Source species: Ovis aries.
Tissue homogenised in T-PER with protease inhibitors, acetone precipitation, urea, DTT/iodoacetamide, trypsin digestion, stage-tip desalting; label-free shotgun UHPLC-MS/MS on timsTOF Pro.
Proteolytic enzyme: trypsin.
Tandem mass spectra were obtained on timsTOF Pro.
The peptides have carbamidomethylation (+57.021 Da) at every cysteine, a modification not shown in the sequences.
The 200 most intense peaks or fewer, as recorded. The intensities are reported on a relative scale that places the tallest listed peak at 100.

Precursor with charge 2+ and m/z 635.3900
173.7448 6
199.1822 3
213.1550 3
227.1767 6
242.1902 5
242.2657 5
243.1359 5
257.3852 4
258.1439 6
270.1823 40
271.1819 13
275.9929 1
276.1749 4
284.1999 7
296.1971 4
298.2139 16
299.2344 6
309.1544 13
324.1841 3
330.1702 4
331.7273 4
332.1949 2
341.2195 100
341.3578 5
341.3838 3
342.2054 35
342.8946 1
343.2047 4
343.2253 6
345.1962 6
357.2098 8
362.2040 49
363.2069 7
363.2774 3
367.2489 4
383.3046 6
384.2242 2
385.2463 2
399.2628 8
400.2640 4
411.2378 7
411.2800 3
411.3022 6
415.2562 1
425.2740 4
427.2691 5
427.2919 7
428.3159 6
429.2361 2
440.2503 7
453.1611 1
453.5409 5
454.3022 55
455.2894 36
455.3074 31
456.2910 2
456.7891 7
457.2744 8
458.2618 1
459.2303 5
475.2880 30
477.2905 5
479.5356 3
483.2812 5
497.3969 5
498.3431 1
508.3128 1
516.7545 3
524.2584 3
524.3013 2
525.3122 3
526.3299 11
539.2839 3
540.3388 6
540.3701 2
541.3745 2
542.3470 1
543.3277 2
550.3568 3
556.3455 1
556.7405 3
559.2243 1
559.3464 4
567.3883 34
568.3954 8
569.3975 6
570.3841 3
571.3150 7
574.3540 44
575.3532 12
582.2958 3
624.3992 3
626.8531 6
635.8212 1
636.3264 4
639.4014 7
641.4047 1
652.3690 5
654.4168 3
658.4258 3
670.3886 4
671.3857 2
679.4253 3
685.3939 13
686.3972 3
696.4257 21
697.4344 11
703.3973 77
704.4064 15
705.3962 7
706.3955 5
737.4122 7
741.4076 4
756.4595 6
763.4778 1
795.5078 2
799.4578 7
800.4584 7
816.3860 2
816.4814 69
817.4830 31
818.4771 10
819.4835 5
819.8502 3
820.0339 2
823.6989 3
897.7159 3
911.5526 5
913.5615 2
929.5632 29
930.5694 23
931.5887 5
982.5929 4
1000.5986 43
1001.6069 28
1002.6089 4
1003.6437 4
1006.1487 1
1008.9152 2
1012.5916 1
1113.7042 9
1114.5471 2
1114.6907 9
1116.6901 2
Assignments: y3 +SQK = 362.2040; y4 +L = 475.2880; y5 +V = 574.3540; y6 +E = 703.3973; y7 +L = 816.4814; y8 +L = 929.5632; y9 +A = 1000.5986; y10 +I = 1113.7042; b2 +(carb)-LI = 270.1823; b3 +A = 341.2195; b4 +L = 454.3022; b5 +L = 567.3883; b6 +E = 696.4257; b7 +V = 795.5078; y2-17 = 258.1439; y4-18 = 457.2744; y4-17 = 458.2618; y5-18 = 556.3455; y6-18 = 685.3939; y7-17 = 799.4578; y8-18 = 911.5526; y9-18 = 982.5929; a2 = 242.1902; int(LL-28) = 199.1822; int(LL) = 227.1767; int(LE) = 243.1359; int(IAL) = 298.2139; int(LEV) = 342.2054; int(EVLS) = 429.2361; int(LLEV) = 455.2894; y3 iso1 = 363.2069; b4 iso1 = 455.3074; int(LLEV) iso1 = 456.2910; b5 iso1 = 568.3954; b5 iso2 = 569.3975; y5 iso1 = 575.3532; y6-18 iso1 = 686.3972; b6 iso1 = 697.4344; y6 iso1 = 704.4064; y7 iso1 = 817.4830; y8 iso1 = 930.5694; y9 iso1 = 1001.6069; y9 iso2 = 1002.6089
Top hit: (carb)-LIALLEVLSQK 0.90
Chemical formula: C58H104N14O17 | Theoretical neutral mass: 1268.7704 Da | Precursor error: -3.9 ppm | Backbone bonds with an ion: 8 of 10 | Neutral mass: 1268.765 Da | Order not fixed by the main ion series: S9-K11